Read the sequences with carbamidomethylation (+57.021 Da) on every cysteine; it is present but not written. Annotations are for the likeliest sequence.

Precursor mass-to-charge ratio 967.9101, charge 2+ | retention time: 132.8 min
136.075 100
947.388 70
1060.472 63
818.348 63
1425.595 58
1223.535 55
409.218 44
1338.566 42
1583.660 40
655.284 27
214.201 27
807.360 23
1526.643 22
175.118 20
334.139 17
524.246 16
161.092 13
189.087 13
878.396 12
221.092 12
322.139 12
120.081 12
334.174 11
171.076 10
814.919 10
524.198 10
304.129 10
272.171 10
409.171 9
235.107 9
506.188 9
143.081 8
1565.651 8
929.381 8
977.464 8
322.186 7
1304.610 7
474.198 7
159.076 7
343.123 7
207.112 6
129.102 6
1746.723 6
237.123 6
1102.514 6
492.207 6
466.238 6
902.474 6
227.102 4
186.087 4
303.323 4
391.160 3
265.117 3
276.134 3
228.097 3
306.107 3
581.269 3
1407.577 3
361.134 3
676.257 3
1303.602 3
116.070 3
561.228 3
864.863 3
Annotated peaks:
120.081 imm F
136.075 imm Y
159.076 internal GT
161.092 a2
171.076 b2-H2O
175.118 y1
189.087 b2
207.112 internal SF-CO
221.092 internal YG
235.107 internal SF
237.123 internal TY-CO
265.117 internal TY
304.129 internal TYG-H2O
322.139 internal TYG
322.186 y2
334.139 b3-H2O
361.134 internal GTSD
391.160 b4-H2O
409.171 b4
409.218 y3
492.207 b5-H2O
524.246 y4
655.284 y5
818.348 y6
864.863 y14-H2O²⁺
929.381 y7-H2O
947.388 y7
1060.472 y8
1223.535 y9
1338.566 y10
1407.577 y11-H2O
1425.595 y11
1526.643 y12
1565.651 y13-H2O
1583.660 y13
1746.723 y14
Best hit: STYGTSDYLEYMDSFR [confident]
Modifications: none | Cleavages seen: 14 of 15 | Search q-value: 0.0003 | Neutral mass: 1933.806 Da

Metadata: Conditions of this sample: organism: microbial mat metagenome (Epsilon- and Gammaproteobacteria); material: filamentous microbial biofilm; setting: shallow-water marine gas vent, about 3 m depth; extract: total protein, Laemmli buffer and urea, in-gel trypsin digest; method: label-free nanoLC-MS/MS, C18, Q Exactive HF, data-dependent acquisition. Cleaved with trypsin.